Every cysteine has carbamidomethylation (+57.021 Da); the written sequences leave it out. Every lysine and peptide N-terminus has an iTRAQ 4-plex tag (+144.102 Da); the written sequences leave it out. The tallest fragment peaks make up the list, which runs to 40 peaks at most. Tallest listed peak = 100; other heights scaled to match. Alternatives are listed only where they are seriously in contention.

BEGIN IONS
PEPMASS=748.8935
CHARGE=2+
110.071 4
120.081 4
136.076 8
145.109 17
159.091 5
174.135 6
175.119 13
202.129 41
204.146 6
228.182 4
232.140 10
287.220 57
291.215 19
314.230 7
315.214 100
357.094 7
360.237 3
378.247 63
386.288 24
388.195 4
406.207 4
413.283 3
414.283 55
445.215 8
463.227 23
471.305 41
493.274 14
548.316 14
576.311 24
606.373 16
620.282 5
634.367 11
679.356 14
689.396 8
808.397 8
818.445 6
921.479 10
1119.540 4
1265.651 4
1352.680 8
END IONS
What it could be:
1. SSSGLLEWDSK	very high, 99%
Modifications: only the fixed ones | Chemical formula: C60[13C]6H105N15[15N]2O22 | Backbone bonds with an ion: 9 of 10 | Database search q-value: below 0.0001 | Protein match: Heterogeneous nuclear ribonucleoprotein L (Hnrnpl, Q8R081) | Measured neutral mass: 1495.772 Da | Residues whose order the peaks leave open: none
Fragment matches:
- 145.109: intact tag
- 159.091: imm. W
- 204.146: a1
- 232.140: b1
- 291.215: y1
- 360.237: y2-H2O
- 378.247: y2
- 388.195: b3-H2O
- 406.207: b3
- 445.215: b4-H2O
- 463.227: b4
- 493.274: y3
- 548.316: a5
- 576.311: b5
- 679.356: y4
- 689.396: b6
- 808.397: y5
- 818.445: b7
- 921.479: y6
- 1119.540: b9
- 1265.651: y10

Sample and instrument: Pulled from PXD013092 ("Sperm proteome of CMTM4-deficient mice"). The sample analysed here came from Mus musculus. Pooled sperm proteins reduced with DTT, alkylated with iodoacetamide, trypsin digested overnight, iTRAQ labelled; analysed on a Q Exactive. Sample details: material: sperm; itraq mix: Cmtm4 knockout and wild type. The peptides come from proteins digested with trypsin. Spectrometer: Q Exactive.